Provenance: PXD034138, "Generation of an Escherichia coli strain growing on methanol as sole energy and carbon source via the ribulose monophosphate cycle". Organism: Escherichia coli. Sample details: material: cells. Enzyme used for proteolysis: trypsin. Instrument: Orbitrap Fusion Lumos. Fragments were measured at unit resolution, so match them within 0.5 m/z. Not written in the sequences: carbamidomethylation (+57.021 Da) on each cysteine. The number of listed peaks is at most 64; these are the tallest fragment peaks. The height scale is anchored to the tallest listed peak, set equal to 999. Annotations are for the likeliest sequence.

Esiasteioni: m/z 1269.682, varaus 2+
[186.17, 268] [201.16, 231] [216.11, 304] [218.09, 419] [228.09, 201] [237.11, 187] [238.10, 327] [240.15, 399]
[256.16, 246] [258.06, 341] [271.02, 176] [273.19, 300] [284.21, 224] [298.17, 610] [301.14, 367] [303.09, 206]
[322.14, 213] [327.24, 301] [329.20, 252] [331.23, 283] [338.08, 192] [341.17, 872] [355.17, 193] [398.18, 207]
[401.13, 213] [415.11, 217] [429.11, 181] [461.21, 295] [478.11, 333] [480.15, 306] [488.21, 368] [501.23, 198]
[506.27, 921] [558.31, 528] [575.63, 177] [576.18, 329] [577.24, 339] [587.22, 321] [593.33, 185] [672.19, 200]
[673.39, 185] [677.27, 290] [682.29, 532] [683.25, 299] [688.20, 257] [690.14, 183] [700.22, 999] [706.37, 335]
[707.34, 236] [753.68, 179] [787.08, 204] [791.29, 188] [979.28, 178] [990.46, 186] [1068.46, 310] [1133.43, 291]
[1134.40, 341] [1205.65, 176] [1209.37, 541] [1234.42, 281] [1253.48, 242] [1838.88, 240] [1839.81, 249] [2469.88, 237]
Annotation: y(2) (218.09) | y(3) (331.23) | y(5) (501.23) | y(6) (558.31) | y(11) (1133.43) | y(12) (1234.42) | y(18) (1838.88) | b(2) (201.16) | b(3) (258.06) | b(4) (329.20) | b(8) (700.22) | b(12) (1068.46) | b(13) (1205.65) | b(3)-H2O (240.15) | b(5)-H2O (398.18) | b(8)-H2O (682.29) | a(4) (301.14) | a(8) (672.19) | y(18)+i (1839.81)
Proposed peptide: LSGASGKVPSAIHVTPEAYDGGLLAK [firm, 99%]
Modifications: none
Chemical formula: C113H184N30O36
Share of listed intensity explained: 33%
Bond coverage: 12 of 25
Organism: Escherichia coli
Precursor neutral mass: 2537.349 Da
Residues the ladder does not order: L1-S2, S5-V8, P9-I12, P16-D20, G22-L23, A25-K26